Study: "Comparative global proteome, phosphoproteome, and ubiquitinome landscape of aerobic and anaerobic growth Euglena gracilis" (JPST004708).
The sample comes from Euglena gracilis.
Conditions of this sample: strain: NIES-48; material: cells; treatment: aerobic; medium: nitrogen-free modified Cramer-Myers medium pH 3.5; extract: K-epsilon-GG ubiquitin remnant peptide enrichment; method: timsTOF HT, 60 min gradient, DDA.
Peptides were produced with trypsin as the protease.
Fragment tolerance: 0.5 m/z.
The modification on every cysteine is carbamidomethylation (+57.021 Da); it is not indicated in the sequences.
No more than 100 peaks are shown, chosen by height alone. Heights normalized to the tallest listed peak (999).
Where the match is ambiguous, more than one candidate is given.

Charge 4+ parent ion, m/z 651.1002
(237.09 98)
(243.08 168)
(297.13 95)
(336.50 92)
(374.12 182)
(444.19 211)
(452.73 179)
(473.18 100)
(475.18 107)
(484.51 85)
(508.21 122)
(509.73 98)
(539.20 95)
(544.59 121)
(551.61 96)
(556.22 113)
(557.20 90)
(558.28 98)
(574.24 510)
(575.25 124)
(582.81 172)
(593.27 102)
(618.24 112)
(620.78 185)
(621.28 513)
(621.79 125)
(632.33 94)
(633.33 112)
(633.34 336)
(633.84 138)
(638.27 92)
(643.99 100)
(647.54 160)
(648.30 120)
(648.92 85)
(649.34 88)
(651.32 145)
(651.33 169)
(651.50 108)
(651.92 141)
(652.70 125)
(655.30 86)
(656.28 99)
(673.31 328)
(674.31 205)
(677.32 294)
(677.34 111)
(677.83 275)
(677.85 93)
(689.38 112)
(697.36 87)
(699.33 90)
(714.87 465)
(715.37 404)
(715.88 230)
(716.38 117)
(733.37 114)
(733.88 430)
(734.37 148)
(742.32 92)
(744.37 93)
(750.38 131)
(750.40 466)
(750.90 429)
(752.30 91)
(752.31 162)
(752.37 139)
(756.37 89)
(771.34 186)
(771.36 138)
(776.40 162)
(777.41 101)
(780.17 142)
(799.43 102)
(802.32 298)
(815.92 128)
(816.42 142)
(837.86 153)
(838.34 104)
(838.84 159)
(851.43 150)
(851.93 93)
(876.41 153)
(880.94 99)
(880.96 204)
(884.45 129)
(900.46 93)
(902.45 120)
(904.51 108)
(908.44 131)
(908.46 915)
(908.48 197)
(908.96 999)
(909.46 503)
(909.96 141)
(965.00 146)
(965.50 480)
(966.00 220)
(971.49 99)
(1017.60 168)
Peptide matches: {"TVNQMVIGGAMAYTFLKAQGKSTGK": "99%"}
Elemental formula: C114H189N31O34S2
Intensity explained: 26%
Bond coverage: 11 of 24
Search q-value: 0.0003
Protein: Phosphoglycerate kinase (PGKS, Q66PT2)
Position in protein: 221-245
Stretches of unproven order: T1-M5, T14-F15, A18-K25
Fragment assignments: y(8) 776.40 | y(9) +K 904.51 | y(10) +L 1017.60 | y(12)++ +TF 633.34 | y(13)++ +Y 714.87 | y(14)++ +A 750.40 | y(15)++ +M 815.92 | y(16)++ +A 851.43 | y(18)++ +GG 908.96 | y(19)++ +I 965.50 | b(5) 574.24 | b(6) +V 673.31 | b(9) +IGG 900.46 | b(10) +A 971.49 | b(5) M+1 575.25 | y(8) M+1 777.41